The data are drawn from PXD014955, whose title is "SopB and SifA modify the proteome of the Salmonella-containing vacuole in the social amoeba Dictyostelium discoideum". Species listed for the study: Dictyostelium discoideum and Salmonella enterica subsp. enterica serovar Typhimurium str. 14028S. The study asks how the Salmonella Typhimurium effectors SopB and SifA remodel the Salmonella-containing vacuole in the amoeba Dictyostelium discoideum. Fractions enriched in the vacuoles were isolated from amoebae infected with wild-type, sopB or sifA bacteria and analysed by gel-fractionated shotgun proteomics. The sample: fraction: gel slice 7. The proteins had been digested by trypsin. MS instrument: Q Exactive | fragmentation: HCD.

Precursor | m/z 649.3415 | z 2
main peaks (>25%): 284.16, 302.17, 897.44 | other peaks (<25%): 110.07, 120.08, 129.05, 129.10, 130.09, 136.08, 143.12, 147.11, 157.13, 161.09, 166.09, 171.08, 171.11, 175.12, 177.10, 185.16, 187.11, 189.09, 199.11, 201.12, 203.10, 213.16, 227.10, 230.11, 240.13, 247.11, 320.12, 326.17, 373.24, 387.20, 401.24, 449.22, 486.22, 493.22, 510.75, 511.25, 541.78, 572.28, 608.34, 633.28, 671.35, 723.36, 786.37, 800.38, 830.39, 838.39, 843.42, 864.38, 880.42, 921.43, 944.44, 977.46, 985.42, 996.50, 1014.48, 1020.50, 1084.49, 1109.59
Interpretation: TSLVPEVGQPDR
Chance of being right: 0.99
Monoisotopic mass: 1296.6674 Da
Matched intensity: 76%
Bond coverage: 8 of 11
Source protein: Protein transport protein Sec61 subunit alpha (sec61a, Q54XK2)
Location: 13-24
Taxon: Dictyostelium discoideum
Termini: one end was not made by the enzyme
Residues the ladder does not order: T1-S2, G8-Q9, P10-D11
Assignments:
  161.09 a2
  171.08 b2-H2O
  175.12 y1
  185.16 internal LV-CO
  189.09 b2
  199.11 internal PE-CO
  201.12 internal SL
  213.16 internal LV
  227.10 internal PE
  284.16 b3-H2O
  302.17 b3
  326.17 internal VPE
  373.24 a4
  387.20 y3
  401.24 b4
  449.22 y8(2+)
  511.25 internal PEVGQ
  572.28 y5
  671.35 y6
  800.38 y7
  880.42 y8-NH3
  897.44 y8
  996.50 y9
  1109.59 y10